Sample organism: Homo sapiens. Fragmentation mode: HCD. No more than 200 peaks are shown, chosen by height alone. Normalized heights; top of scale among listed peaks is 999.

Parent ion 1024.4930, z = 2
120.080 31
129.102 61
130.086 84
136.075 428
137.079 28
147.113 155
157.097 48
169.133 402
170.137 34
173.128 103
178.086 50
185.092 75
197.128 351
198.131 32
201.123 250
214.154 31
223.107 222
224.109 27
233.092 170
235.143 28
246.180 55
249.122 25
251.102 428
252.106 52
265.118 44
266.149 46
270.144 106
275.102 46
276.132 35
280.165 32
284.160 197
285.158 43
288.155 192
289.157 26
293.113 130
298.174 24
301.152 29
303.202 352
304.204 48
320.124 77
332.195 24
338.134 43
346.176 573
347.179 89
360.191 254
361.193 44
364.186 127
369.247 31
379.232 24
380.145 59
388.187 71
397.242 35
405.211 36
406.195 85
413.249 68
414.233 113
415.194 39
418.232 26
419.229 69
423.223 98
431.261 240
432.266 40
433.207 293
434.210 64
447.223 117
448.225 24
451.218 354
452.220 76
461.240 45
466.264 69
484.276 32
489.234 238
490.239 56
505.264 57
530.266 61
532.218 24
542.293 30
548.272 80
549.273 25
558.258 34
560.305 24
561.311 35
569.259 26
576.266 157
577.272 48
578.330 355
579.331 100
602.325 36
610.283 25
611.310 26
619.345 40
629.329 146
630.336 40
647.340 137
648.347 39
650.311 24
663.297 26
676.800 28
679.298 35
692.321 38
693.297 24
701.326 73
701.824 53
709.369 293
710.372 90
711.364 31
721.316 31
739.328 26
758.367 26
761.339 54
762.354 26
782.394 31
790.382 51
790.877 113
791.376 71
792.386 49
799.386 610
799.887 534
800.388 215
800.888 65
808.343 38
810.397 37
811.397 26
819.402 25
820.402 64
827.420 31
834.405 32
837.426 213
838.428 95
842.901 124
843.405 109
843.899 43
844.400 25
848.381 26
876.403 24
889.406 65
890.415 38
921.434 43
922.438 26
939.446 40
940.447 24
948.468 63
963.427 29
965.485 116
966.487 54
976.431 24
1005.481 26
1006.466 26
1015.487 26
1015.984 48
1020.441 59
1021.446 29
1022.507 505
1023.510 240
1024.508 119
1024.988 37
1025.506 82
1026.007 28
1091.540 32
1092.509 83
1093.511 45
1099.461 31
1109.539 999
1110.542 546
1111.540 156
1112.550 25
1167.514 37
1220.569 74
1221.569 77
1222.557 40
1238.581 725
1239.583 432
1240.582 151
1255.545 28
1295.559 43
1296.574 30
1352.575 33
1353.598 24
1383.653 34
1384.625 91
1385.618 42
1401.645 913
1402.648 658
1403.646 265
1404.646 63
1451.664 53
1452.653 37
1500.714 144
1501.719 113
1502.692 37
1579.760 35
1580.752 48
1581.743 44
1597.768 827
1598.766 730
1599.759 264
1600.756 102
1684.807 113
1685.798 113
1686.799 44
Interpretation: YSLSPVYESGQQMFQGVK 99%
Modifications: none
Chemical formula: C92H138N22O29S
Share of listed intensity explained: 89%
Bonds covered: 16 of 17
Protein: Kallikrein-5 (KLK5, Q9Y337)
Position in protein: 121-138
Taxon: Homo sapiens
Observed mass: 2046.971 Da
Residues the ladder does not order: Y1-S2
Fragment assignments:
mz,ion
147.113,y1 +K
246.180,y2 +V
303.202,y3 +G
431.261,y4 +Q
578.330,y5 +F
709.369,y6 +M
837.426,y7 +Q
965.485,y8 +Q
1022.507,y9 +G
1109.539,y10 +S
1238.581,y11 +E
1401.645,y12 +Y
701.326,y12^2
1500.714,y13 +V
1597.768,y14 +P
799.386,y14^2
1684.807,y15 +S
842.901,y15^2
251.102,b2 +YS
364.186,b3 +L
451.218,b4 +S
548.272,b5 +P
647.340,b6 +V
810.397,b7 +Y
939.446,b8 +E
129.102,y1-18
130.086,y1-17
413.249,y4-18
414.233,y4-17
820.402,y7-17
948.468,y8-17
1005.481,y9-17
1092.509,y10-17
1220.569,y11-18
1384.625,y12-17
692.321,y12-18^2
1579.760,y14-18
1580.752,y14-17
790.382,y14-18^2
790.877,y14-17^2
233.092,b2-18
346.176,b3-18
433.207,b4-18
629.329,b6-18
921.434,b8-18
223.107,a2
423.223,a4
619.345,a6
1015.487,p-18^2
1015.984,p-17^2
157.097,internal GV
169.133,internal PV-28
173.128,internal SL-28
185.092,internal SP
197.128,internal PV
201.123,internal SL
265.118,internal YE-28
266.149,internal SPV-18
270.144,internal SLS-18
275.102,internal YE-18
276.132,internal FQ
280.165,internal LSP-18
284.160,internal SPV
288.155,internal SLS
293.113,internal YE
298.174,internal LSP
360.191,internal PVY
380.145,internal YES
397.242,internal LSPV
447.223,internal SPVY
489.234,internal PVYE
576.266,internal PVYES
120.080,imm F
136.075,imm Y
137.079,imm Y isotope
170.137,internal PV-28 isotope
198.131,internal PV isotope
224.109,a2 isotope
252.106,b2 isotope
289.157,internal SLS isotope
304.204,y3 isotope
347.179,b3-18 isotope
361.193,internal PVY isotope
432.266,y4 isotope
434.210,b4-18 isotope
448.225,internal SPVY isotope
452.220,b4 isotope
490.239,internal PVYE isotope
549.273,b5 isotope
577.272,internal PVYES isotope
579.331,y5 isotope
630.336,b6-18 isotope
648.347,b6 isotope
701.824,y12^2 isotope
710.372,y6 isotope
791.376,y14-17^2 isotope
799.887,y14^2 isotope
800.388,y14^2 2nd isotope
800.888,y14^2 3rd isotope
811.397,b7 isotope
838.428,y7 isotope
843.405,y15^2 isotope
843.899,y15^2 2nd isotope
844.400,y15^2 3rd isotope
922.438,b8-18 isotope
940.447,b8 isotope
966.487,y8 isotope
1023.510,y9 isotope
1024.508,y9 2nd isotope
1025.506,y9 3rd isotope
1093.511,y10-17 isotope
1110.542,y10 isotope
1111.540,y10 2nd isotope
1112.550,y10 3rd isotope
1221.569,y11-18 isotope
1239.583,y11 isotope
1240.582,y11 2nd isotope
1385.618,y12-17 isotope
1402.648,y12 isotope
1403.646,y12 2nd isotope
1404.646,y12 3rd isotope
1501.719,y13 isotope
1581.743,y14-17 isotope
1598.766,y14 isotope
1599.759,y14 2nd isotope
1600.756,y14 3rd isotope
1685.798,y15 isotope
1686.799,y15 2nd isotope